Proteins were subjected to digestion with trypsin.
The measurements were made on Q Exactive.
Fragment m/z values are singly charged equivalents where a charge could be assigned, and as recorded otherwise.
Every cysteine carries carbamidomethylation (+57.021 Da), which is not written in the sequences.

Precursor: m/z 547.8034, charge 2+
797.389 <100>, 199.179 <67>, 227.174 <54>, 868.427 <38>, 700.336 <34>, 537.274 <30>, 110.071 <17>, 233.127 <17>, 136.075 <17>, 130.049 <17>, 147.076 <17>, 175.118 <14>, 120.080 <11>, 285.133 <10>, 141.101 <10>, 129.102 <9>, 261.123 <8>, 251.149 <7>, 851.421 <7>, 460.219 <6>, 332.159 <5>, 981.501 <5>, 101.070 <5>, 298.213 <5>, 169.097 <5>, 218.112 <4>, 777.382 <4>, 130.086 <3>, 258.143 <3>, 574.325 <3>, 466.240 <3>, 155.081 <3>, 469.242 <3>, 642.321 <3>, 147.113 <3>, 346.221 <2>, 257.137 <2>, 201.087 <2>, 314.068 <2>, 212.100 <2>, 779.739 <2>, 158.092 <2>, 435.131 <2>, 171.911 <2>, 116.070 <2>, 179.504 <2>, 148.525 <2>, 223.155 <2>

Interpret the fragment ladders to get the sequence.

The precursor ion (m/z 547.8034, charge 2+) has a neutral mass of 1093.592 Da.

y series, C-terminal end first, starting from the mass of water plus a proton (19.018):
y1 175.118: +156.100 = R
y3 466.240: +291.122 = possibly Q + Y
y4 537.274: +71.034 = A
y5 700.336: +163.062 = Y
y6 797.389: +97.053 = P
y7 868.427: +71.038 = A
y8 981.501: +113.074 = L/I
Mass difference, last y ion to MH+: 113.10 = L/I

With a proton (1.007) as the starting point, the b ladder from the N-terminus reads:
b2 227.174: +226.167 = perhaps L/I + L/I
b3 298.213: +71.039 = A

Partial sequence: LLAPYA[291.122]R. L = Leu or Ile.

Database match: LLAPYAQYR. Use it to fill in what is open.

291.122 Da is QY, whose residues add up to 291.122.
Peptide mass: 1093.592 Da (calculated).

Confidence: almost certain, 99%
Ion assignments: immonium Q (101.070); immonium Y (136.075); internal-AP-28 (141.101); y1-17 (158.092); internal-AP (169.097); y1 (175.118); a2 (199.179); b2 (227.174); internal-PY-28 (233.127); internal-PY (261.123); b3 (298.213); internal-APY (332.159); internal-PYAQ (460.219); y3 (466.240); y4 (537.274); y5 (700.336); y6 (797.389); y7 (868.427); y8 (981.501)